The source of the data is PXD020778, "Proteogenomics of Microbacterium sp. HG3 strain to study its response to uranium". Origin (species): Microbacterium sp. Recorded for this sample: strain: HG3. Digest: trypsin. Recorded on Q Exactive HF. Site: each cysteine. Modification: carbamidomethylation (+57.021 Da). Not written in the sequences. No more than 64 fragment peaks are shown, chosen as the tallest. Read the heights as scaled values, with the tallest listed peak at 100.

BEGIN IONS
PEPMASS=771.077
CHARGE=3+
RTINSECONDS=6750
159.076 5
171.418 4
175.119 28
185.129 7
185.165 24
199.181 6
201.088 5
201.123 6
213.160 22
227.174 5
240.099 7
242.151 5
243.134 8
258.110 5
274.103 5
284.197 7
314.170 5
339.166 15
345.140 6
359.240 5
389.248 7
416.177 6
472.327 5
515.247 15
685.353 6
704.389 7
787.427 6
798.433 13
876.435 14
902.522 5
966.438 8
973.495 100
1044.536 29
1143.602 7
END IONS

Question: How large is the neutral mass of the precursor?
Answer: 2310.209 Da, from (m/z − 1.00728) × 3.

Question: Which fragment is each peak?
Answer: 175.119 (y1), 389.248 (y3), 704.389 (y6), 876.435 (y8), 973.495 (y9), 1044.536 (y10), 1143.602 (y11), 345.140 (b4), 416.177 (b5), 515.247 (b6), 685.353 (b8), 798.433 (b9), 159.076 (internal AS), 185.165 (internal VL-28), 199.181 (internal II-28), 201.123 (internal TV), 213.160 (internal VL), 227.174 (internal II), 240.099 (internal EQ-18), 243.134 (internal IE), 258.110 (internal EQ), 274.103 (internal ASD), 284.197 (internal AVL)

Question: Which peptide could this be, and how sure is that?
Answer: AASDAVLGIIEQVAPGDTVDTIR [99%]

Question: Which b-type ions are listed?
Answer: b4, b5, b6, b8 and b9.